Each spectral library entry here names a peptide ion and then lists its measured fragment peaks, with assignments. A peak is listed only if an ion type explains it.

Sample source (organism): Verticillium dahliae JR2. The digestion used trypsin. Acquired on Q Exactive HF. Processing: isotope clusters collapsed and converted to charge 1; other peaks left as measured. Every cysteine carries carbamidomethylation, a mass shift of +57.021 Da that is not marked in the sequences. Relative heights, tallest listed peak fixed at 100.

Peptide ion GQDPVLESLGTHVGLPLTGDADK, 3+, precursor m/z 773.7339
169.061 28 b2-NH3
169.134 38 internal-PV-CO
186.088 32 b2
197.129 32 internal-PV
213.087 10 internal-DP
284.088 26 b3-NH3
301.113 20 b3
312.156 24 internal-DPV
333.176 17 y3
439.255 8 internal-PVLE
505.224 15 y5
606.271 28 y6
790.915 11 y16²⁺
816.410 100 y8
929.486 9 y9
986.515 67 y10
1085.585 35 y11
1222.642 19 y12
1380.715 29 y14
1709.868 20 y17
1822.960 29 y18
2019.080 27 y20
ID confidence: 0.99

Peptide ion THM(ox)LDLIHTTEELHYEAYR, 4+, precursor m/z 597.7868
175.119 28 y1
211.119 8 a2
221.104 13 b2-H2O
229.120 8 internal-LD
239.114 58 b2
251.151 9 internal-IH
259.093 6 internal-EE
322.151 7 b3-CH4SO
409.218 12 y3
538.261 44 y4
614.261 7 b5
701.326 100 y5
727.339 12 b6
838.381 22 y6
840.417 8 b7
1209.544 8 y9
1310.614 7 y10
1411.662 7 y11
ID confidence: 0.99

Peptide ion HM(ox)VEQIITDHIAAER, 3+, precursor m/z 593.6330
175.120 33 y1
201.124 11 internal-VE-CO
221.104 21 b2-CH4SO
229.119 10 internal-VE
258.109 8 internal-EQ
285.102 25 b2
320.172 9 b3-CH4SO
348.693 12 y6²⁺
357.176 11 internal-VEQ
375.198 13 y3
446.236 80 y4
449.214 11 b4-CH4SO
513.214 11 b4
559.323 66 y5
577.274 20 b5-CH4SO
641.271 43 b5
690.356 22 b6-CH4SO
696.379 62 y6
754.355 45 b6
811.408 40 y7
912.456 100 y8
1019.512 12 b9-CH4SO
1025.540 52 y9
1083.502 9 b9
1138.610 14 y10
ID confidence: 0.99

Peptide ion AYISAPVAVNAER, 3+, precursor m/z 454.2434
136.076 100 imm Y
143.118 22 internal-VA-CO
169.134 27 internal-PV-CO
171.114 8 internal-VA
175.119 52 y1
183.114 16 internal-IS-H2O
197.129 13 internal-PV
201.123 6 internal-IS
207.113 47 a2
235.108 20 b2
268.166 14 internal-APV
472.214 6 y4-NH3
488.252 6 b5-H2O
489.242 72 y4
588.308 40 y5
659.347 74 y6
758.414 8 y7
855.469 15 y8
ID confidence: 0.99